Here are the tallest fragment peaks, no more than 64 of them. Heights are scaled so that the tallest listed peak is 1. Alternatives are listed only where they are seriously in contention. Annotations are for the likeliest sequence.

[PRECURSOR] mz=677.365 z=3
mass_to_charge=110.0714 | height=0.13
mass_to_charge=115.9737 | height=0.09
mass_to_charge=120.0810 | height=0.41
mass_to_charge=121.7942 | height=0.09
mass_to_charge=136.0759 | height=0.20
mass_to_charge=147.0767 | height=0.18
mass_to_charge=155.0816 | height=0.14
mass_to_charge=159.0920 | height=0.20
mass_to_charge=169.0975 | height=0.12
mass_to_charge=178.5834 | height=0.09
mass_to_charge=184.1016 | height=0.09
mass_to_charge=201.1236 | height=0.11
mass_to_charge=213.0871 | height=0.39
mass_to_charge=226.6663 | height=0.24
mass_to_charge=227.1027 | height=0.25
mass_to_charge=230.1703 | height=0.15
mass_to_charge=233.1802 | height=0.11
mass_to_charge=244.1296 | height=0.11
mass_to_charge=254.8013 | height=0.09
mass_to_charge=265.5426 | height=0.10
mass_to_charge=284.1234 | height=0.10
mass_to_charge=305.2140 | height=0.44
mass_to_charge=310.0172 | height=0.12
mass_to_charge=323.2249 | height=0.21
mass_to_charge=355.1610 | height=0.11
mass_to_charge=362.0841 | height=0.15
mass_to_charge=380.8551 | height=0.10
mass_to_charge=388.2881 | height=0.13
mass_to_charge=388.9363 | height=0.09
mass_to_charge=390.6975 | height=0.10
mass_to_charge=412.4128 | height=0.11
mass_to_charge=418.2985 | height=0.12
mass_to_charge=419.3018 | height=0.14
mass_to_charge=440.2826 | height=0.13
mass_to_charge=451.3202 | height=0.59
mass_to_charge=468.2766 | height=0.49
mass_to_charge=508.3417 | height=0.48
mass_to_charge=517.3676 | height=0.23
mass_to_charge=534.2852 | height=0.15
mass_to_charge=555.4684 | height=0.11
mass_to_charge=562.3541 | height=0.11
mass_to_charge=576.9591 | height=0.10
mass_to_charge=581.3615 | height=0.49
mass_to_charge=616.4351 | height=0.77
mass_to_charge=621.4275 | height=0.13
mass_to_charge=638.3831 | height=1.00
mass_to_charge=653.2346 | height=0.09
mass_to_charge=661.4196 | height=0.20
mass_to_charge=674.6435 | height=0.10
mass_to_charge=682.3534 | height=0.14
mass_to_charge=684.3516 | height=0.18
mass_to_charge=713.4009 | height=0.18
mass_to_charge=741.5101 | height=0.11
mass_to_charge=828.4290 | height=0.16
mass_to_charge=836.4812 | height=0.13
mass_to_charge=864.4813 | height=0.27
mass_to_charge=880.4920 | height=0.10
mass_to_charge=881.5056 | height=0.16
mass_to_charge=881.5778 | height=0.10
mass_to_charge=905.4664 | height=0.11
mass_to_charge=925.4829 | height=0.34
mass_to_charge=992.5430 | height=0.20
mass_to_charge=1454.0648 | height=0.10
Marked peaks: 451.3202 y(1) +K[TMTpro], 713.4009 y(3) +C[Methylthio]L, 828.4290 y(4) +D, 925.4829 y(5) +P, 468.2766 b(1) +[TMTpro]-Y, 581.3615 b(2) +L, 638.3831 b(3) +G, 864.4813 b(5) +PE, 992.5430 b(6) +Q, 440.2826 a(1), 836.4812 a(5), 284.1234 internal GPE, 355.1610 internal PEQ, 362.0841 internal PDC[Methylthio], 136.0759 Y immonium, 305.2140 whole tag
Rank 1: [TMTpro]-YLGPEQLPDC[Methylthio]LK[TMTpro]
ID confidence: 99%
Chemical formula: C79[13C]14H150N16[15N]4O25S2; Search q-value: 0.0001; Organism: Homo sapiens; Measured neutral mass: 2029.073 Da; Termini: one end was not made by the enzyme

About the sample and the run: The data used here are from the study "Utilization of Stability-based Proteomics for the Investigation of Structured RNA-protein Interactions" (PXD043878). The sample comes from Homo sapiens. The enzyme used for digestion was trypsin. Fragmentation by HCD; spectra measured on Orbitrap Exploris 480.